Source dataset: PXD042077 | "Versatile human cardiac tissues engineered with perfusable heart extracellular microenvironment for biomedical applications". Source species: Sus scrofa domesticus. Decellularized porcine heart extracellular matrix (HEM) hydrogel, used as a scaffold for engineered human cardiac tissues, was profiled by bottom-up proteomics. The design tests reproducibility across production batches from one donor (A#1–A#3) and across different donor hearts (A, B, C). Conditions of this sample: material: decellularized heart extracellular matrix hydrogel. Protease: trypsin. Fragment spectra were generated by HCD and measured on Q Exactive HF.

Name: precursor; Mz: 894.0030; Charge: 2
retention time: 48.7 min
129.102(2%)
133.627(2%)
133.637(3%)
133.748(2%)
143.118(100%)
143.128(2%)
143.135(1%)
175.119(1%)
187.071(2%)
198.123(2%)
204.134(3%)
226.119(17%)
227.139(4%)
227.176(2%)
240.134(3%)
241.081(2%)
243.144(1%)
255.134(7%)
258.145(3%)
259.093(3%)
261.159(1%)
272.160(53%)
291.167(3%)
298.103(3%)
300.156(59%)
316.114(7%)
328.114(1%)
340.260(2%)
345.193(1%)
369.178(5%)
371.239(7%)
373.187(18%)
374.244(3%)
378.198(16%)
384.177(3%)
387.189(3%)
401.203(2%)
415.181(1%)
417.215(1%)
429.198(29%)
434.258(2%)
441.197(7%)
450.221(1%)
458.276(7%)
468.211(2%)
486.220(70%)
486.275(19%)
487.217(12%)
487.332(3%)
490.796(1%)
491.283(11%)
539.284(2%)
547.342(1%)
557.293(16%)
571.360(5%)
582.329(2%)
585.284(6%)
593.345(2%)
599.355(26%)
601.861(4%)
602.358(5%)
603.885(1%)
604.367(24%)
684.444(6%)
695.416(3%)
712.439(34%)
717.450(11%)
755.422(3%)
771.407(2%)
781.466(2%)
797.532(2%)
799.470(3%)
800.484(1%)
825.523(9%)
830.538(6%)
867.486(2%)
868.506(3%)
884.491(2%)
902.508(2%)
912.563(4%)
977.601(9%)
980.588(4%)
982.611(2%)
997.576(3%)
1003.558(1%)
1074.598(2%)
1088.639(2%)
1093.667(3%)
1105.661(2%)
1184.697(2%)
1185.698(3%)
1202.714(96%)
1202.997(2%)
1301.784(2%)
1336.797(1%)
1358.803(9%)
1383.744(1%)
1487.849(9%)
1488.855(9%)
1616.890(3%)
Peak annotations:
129.102	y1-H2O
143.118	a1
187.071	int. EG
198.123	int. PQ-CO
204.134	y2
226.119	int. PQ
227.176	int. LI
241.081	int. EE-H2O
259.093	int. EE
261.159	int. FL
272.160	a2
291.167	y3
298.103	int. EEG-H2O
300.156	b2
316.114	int. EEG
340.260	int. LIL
373.187	int. PQF
374.244	int. FLI
378.198	y4
401.203	a3
415.181	int. EEGV
429.198	b3
468.211	b4-H2O
486.220	b4
486.275	int. PQFL
491.283	y5
557.293	a5
585.284	b5
593.345	y11-NH3^2+
599.355	int. PQFLI
601.861	y11^2+
602.358	y11^2+ M+1
604.367	y6
712.439	int. PQFLIL
717.450	y7
830.538	y8
977.601	y9
1088.639	y10-NH3
1105.661	y10
1184.697	y11-H2O
1185.698	y11-NH3
1202.714	y11
1301.784	y12
1358.803	y13
1487.849	y14
1488.855	y14 M+1
1616.890	y15
Call: (cam)-IEEGVPQFLILISSGK - very likely
Mods: carbamidomethylation on the N-terminus
Calculated monoisotopic mass: 1785.9877 Da
Precursor error: +2.1 ppm
Bond coverage: 14 of 15
Stretches of unproven order: G15-K16